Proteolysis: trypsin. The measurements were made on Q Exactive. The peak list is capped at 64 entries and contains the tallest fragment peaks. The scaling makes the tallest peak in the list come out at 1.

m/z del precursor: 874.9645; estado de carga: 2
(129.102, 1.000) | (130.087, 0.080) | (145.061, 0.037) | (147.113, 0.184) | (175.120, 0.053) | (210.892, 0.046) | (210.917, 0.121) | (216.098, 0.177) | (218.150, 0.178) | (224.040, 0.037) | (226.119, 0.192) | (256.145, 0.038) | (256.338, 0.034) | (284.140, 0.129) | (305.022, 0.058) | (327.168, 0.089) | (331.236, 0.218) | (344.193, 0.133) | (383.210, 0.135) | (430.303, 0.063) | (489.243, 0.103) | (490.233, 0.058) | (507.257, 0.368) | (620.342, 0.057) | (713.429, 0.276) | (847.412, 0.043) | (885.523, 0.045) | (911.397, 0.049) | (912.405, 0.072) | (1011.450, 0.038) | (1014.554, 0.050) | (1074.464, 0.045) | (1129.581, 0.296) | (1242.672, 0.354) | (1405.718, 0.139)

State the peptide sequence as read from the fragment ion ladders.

The precursor at m/z 874.9645, charge 2+, has a neutral mass of 1747.914 Da.

Reading the y ions from the C-terminus, with water plus a proton (19.018) as the start:
y1 147.113: +128.095 = K
y2 218.150: +71.037 = A
y3 331.236: +113.086 = L/I
y4 430.303: +99.067 = V
y6 713.429: +283.126 = a gap consistent with P + W
y8 885.523: +172.094 = a gap consistent with A + T
y9 1014.554: +129.031 = E
y10 1129.581: +115.027 = D
y11 1242.672: +113.091 = L/I
y12 1405.718: +163.046 = Y
Intact peptide (MH+) less the final y ion: 343.20 = a stretch of undetermined residues

b-ion ladder, read starting at the N-terminus, from a single proton (1.007):
b2 216.098: +215.091 = a gap consistent with N + T, or Q + S
b3 344.193: +128.095 = K
b4 507.257: +163.064 = Y
b5 620.342: +113.085 = L/I

What the steps support is <215.091>KYLDE<172.094><283.126>VLAK; they leave the rest open. L is written for L/I.

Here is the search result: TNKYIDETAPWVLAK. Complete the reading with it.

The gap of 215.091 is TN, calculated 215.091.
The gap of 172.094 is TA, calculated 172.085.
The gap of 283.126 is PW, calculated 283.132.
Calculated mass 1747.914 Da; observed 1747.914 Da.

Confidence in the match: high
Fragment assignments: 129.102 -> y1-H2O; 130.087 -> y1-NH3; 147.113 -> y1; 216.098 -> b2; 218.150 -> y2; 256.145 -> internal PW-CO; 284.140 -> internal PW; 327.168 -> b3-NH3; 331.236 -> y3; 344.193 -> b3; 383.210 -> internal PWV; 430.303 -> y4; 489.243 -> b4-H2O; 490.233 -> b4-NH3; 507.257 -> b4; 620.342 -> b5; 713.429 -> y6; 885.523 -> y8; 1014.554 -> y9; 1129.581 -> y10; 1242.672 -> y11; 1405.718 -> y12